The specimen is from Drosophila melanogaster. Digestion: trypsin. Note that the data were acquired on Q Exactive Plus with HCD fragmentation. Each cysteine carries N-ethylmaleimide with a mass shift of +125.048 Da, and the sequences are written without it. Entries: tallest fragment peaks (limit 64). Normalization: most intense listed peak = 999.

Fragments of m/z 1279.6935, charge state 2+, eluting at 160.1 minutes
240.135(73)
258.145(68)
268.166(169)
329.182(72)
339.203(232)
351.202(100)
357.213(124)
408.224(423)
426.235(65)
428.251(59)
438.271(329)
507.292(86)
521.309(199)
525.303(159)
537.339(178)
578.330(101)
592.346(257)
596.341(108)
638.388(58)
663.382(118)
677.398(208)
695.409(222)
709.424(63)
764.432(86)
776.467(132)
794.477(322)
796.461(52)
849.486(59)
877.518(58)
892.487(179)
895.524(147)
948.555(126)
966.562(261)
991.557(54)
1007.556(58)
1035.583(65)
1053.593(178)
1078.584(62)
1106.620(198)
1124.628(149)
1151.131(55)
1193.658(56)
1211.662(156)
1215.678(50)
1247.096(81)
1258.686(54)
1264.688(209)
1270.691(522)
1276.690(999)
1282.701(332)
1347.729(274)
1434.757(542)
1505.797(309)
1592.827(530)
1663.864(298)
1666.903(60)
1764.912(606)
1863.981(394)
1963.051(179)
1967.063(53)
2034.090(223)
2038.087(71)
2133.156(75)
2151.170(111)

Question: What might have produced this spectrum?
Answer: EKPAVAVVTASASAPTSVQTAALGFGK
Confidence: 0.99

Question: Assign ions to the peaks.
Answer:
351.202 y3
408.224 y4
521.309 y5
592.346 y6
663.382 y7
764.432 y8
892.487 y9
991.557 y10
1078.584 y11
1276.690 y13
1347.729 y14
1434.757 y15
1505.797 y16
1592.827 y17
1663.864 y18
1764.912 y19
1863.981 y20
1963.051 y21
2034.090 y22
2133.156 y23
1151.131 y25²⁺
258.145 b2
426.235 b4
525.303 b5
596.341 b6
695.409 b7
794.477 b8
895.524 b9
966.562 b10
1053.593 b11
1124.628 b12
1211.662 b13
1282.701 b14
1666.903 b18
2038.087 b22
2151.170 b23
1258.686 y13-H2O
240.135 b2-H2O
507.292 b5-H2O
578.330 b6-H2O
677.398 b7-H2O
776.467 b8-H2O
877.518 b9-H2O
948.555 b10-H2O
1035.583 b11-H2O
1106.620 b12-H2O
1193.658 b13-H2O
1264.688 b14-H2O
1270.691 precursor-H2O²⁺
268.166 internal PAV
329.182 internal VQT
339.203 internal PAVA
357.213 internal TAAL
438.271 internal PAVAV
537.339 internal PAVAVV

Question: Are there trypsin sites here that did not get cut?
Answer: No missed cleavages.